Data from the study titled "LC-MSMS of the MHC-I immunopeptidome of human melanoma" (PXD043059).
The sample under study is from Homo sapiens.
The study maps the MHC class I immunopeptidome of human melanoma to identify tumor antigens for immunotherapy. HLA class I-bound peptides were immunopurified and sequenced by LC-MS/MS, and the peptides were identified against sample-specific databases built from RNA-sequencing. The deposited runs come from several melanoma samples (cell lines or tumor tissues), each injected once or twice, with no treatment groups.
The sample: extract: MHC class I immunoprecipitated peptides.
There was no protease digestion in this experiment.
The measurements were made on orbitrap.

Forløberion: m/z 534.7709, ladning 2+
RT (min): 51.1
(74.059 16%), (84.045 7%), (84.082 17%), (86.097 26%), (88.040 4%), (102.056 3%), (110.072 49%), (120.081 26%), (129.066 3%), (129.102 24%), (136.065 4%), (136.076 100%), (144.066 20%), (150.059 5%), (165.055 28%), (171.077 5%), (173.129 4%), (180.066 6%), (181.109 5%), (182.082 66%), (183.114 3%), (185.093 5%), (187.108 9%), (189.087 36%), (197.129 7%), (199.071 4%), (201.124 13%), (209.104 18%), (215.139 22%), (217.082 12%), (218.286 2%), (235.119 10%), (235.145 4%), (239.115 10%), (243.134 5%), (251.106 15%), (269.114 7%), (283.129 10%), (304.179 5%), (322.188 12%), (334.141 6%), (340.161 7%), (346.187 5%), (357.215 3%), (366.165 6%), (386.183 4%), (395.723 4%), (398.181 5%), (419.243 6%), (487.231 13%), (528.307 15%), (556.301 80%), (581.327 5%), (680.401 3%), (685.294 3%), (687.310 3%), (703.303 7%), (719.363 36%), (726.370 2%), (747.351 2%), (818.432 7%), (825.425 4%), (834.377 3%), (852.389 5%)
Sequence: HAIPHYVTM
Est. probability: 0.99
Mods: none
Chemical formula: C49H73N13O12S
Calculated mass: 1067.5222 Da
Mass error: +4.7 ppm
Explained intensity: 50%
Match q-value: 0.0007
Protein's organism: Homo sapiens
Order taken from the database: H1-A2
Ion assignments:
- 74.059: imm T
- 86.097: imm L/I
- 110.072: imm H
- 136.076: imm Y
- 150.059: y1
- 173.129: VT-CO internal
- 181.109: a2
- 183.114: VT-H2O internal
- 201.124: VT internal
- 209.104: b2
- 235.119: PH internal
- 251.106: y2
- 304.179: b3-H2O
- 322.188: b3
- 398.181: PHY internal
- 419.243: b4
- 528.307: a5
- 556.301: b5
- 719.363: b6
- 747.351: y6
- 818.432: b7